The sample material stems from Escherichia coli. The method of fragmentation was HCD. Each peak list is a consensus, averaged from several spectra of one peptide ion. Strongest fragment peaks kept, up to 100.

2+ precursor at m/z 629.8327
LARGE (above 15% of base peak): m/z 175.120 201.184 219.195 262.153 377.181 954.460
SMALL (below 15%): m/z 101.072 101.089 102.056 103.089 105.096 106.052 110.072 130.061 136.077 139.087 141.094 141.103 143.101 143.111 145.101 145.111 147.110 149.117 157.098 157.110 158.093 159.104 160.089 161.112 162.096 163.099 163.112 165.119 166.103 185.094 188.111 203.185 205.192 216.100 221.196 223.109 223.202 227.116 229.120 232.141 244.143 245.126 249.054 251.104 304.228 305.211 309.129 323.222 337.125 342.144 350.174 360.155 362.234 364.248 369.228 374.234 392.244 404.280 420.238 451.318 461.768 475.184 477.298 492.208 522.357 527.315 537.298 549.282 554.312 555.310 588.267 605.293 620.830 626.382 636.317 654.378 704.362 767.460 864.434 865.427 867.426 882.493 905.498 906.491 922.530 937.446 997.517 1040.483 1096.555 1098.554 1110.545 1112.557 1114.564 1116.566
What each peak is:
175.120 → y1 +R
262.153 → y2 +S
377.181 → y3 +D
492.208 → y4 +D
605.293 → y5 +L
704.362 → y6 +V
867.426 → y7 +Y
392.244 → b1 +[+304.2054]-S
555.310 → b2 +Y
654.378 → b3 +V
767.460 → b4 +L
882.493 → b5 +D
997.517 → b6 +D
157.110 → y1-H2O
158.093 → y1-NH3
244.143 → y2-H2O
245.126 → y2-NH3
360.155 → y3-NH3
475.184 → y4-NH3
588.267 → y5-NH3
537.298 → b2-H2O
364.248 → a1
527.315 → a2
626.382 → a3
620.830 → prec-H2O^2+
229.120 → internal LD
136.077 → imm(Y)
305.211 → whole tag
Peptide call: [+304.2054]-SYVLDDSR (almost certain)
Mods: an iTRAQ 8-plex tag on the N-terminus
Formula: C47[13C]7H87N14[15N]O19
Protein: Peptide chain release factor RF2 (prfB, P07012)